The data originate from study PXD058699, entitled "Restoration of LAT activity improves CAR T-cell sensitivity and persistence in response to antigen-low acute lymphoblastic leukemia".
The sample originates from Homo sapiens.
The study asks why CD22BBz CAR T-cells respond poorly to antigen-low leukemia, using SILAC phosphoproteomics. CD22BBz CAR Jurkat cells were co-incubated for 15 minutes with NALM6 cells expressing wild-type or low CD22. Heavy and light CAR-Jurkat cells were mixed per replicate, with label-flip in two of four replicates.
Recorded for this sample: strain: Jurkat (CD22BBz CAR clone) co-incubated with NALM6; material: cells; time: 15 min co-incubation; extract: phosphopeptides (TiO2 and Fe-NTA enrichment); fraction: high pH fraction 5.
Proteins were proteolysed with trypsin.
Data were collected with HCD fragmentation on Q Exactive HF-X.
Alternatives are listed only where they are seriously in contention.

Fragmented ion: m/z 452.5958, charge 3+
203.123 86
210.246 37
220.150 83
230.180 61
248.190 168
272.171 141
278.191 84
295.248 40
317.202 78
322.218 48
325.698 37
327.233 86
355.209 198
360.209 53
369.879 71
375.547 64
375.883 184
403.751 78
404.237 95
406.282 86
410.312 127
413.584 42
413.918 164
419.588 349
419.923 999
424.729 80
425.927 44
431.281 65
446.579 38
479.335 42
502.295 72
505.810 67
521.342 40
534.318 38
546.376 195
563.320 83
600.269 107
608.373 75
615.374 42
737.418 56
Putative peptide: GR[Label:13C(6)]PPK[Label:2H(4)]PLGGGT[Phospho]PK[Label:2H(4)]
Estimated probability: 0.99
PTMs: a heavy SILAC label on R2, a SILAC label on K5, phosphorylation on T11 and a SILAC label on K13; Monoisotopic mass: 1354.7669 Da; Precursor mass error: -1.0 ppm; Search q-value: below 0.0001; Source protein: Sister chromatid cohesion protein PDS5 homolog B (PDS5B, Q9NTI5); Organism: Homo sapiens; Order taken from the database: G1-R2, P4-K5, G8-T11, P12-K13
Explained peaks: y2 = 248.190, y6 = 600.269, b2 = 220.150, b3 = 317.202, b5 = 546.376, b6 2+ = 322.218, y2-H2O = 230.180, y6-H3PO4 = 502.295, y7-H3PO4 = 615.374, b2-NH3 = 203.123, b11-H3PO4 2+ = 505.810, int PPK[Label:2H(4)] = 327.233